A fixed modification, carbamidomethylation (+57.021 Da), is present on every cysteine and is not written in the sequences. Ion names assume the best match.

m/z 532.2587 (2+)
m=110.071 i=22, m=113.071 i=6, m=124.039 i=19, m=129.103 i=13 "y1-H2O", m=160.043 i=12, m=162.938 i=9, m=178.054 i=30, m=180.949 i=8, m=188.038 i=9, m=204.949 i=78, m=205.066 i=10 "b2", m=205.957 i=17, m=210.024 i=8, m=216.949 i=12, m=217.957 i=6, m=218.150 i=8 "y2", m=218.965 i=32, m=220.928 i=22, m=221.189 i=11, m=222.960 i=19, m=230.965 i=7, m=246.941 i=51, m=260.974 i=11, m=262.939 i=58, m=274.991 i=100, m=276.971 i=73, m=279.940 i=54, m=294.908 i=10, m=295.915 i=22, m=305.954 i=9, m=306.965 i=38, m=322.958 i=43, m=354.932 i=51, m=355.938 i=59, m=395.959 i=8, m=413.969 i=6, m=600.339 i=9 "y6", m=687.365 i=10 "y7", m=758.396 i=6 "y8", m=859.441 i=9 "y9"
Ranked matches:
  GM[Oxidation]TASPEGVAK	90%
Share of listed intensity explained: 7%; Cleavages seen: 5 of 10; Observed mass: 1062.503 Da; Order taken from the database: G1-M2, P6-V9, A10-K11

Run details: Proteolytic enzyme: trypsin. Instrument: Orbitrap Fusion. These are deconvoluted peaks, so an ion of higher charge, the precursor included, can appear at its 1+ m/z.